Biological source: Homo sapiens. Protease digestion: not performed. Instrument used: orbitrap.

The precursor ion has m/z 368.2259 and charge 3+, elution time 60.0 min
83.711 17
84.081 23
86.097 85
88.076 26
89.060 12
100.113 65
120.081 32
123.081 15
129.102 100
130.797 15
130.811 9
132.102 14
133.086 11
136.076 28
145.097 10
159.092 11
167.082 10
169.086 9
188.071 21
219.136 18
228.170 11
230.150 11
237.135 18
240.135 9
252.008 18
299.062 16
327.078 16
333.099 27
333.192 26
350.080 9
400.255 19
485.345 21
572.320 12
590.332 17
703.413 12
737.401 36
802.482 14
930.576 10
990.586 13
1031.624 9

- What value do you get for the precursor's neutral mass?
  1101.656 Da [(m/z − 1.00728) × 3].

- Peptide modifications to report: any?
  No, none.

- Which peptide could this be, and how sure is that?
  ATKVLGTVKW (almost certain, 99%)

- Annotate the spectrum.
  333.192 -> y2, 590.332 -> y5, 703.413 -> y6, 802.482 -> y7, 930.576 -> y8, 1031.624 -> y9, 400.255 -> b4, 572.320 -> y5-H2O, 145.097 -> a2, 84.081 -> imm K-NH3, 86.097 -> imm L/I, 159.092 -> imm W

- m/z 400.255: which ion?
  Peak at m/z 400.255, assigned b4: the first 4 residues (ATKV), charge 1+.

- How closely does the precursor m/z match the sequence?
  m/z (calc) = 368.2255; error = +1.1 ppm.

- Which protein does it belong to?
  Y-box-binding protein 1 (YBX1, P67809), residues 56 to 65; it is shared, with other genes numbering 1.